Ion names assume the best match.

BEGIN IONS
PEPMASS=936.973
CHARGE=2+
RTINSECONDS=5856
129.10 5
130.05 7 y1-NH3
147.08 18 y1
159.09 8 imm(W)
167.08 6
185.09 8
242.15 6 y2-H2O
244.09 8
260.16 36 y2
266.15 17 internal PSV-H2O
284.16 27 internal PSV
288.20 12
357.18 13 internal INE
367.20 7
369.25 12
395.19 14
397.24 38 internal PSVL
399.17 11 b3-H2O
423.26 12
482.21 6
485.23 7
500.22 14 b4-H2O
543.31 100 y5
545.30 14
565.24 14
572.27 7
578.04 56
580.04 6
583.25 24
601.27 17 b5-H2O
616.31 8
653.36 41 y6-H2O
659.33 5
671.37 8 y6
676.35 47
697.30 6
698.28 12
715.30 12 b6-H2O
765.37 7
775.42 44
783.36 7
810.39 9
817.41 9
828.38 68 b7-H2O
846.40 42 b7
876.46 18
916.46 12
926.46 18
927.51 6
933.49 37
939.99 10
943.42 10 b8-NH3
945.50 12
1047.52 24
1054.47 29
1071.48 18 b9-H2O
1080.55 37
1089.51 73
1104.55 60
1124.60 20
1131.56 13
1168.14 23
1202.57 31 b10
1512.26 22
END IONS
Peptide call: ETWTTNINEIQPSVLQ
Conf.: 0.90
Mods: none | Theoretical neutral mass: 1871.9265 Da | Explained intensity: 41% | Backbone bonds with an ion: 5 of 15 | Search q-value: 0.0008 | Protein: Prothrombin (F2, P19221) | Neutral mass: 1871.931 Da | Stretches of unproven order: E1-I7, N8-I10, P12-V14

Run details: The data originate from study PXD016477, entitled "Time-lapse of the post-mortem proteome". In terms of species, the sample is from Mus musculus. The proteins had been digested by trypsin. Acquired on Q Exactive.